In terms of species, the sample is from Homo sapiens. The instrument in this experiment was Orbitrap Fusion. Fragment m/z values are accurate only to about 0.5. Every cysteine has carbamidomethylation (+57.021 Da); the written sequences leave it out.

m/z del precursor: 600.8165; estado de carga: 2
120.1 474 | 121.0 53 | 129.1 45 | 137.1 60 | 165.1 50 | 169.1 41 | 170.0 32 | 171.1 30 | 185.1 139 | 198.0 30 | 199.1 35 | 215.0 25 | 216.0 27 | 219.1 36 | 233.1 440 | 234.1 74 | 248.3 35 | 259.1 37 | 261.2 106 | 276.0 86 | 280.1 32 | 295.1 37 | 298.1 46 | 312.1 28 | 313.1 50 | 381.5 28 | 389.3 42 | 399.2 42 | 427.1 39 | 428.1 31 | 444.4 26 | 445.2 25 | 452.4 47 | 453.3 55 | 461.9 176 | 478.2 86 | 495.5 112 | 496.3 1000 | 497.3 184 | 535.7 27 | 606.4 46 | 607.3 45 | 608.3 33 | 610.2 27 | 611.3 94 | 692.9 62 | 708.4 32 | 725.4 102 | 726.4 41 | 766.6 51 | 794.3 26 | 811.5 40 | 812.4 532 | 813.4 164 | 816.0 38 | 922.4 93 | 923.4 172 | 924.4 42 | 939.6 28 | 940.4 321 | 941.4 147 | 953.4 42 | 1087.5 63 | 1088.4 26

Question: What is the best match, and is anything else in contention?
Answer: LFQSNDPTLR[Label:13C(6)15N(4)] (prob. 99%)

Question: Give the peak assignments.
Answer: imm F at 120.1; y1 at 185.1; a2 at 233.1; b2 at 261.2; y2-H2O at 280.1; y2 at 298.1; b3 at 389.3; y3 at 399.2; y8-H2O++ at 461.9; y4-H2O at 478.2; y4 at 496.3; y4 M+1 at 497.3; y5 at 611.3; y6-NH3 at 708.4; y6 at 725.4; y6 M+1 at 726.4; y7-H2O at 794.3; y7 at 812.4; y7 M+1 at 813.4; y8-H2O at 922.4; y8-NH3 at 923.4; y8-NH3 M+1 at 924.4; y8 at 940.4; y8 M+1 at 941.4; y9 at 1087.5; y9 M+1 at 1088.4

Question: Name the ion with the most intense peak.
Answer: The peak at m/z 496.3 is the ion y4, which here means the last 4 residues (PTLR), charge 1+.

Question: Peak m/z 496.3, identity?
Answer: m/z 496.3 represents y4, namely the last 4 residues (PTLR), charge 1+.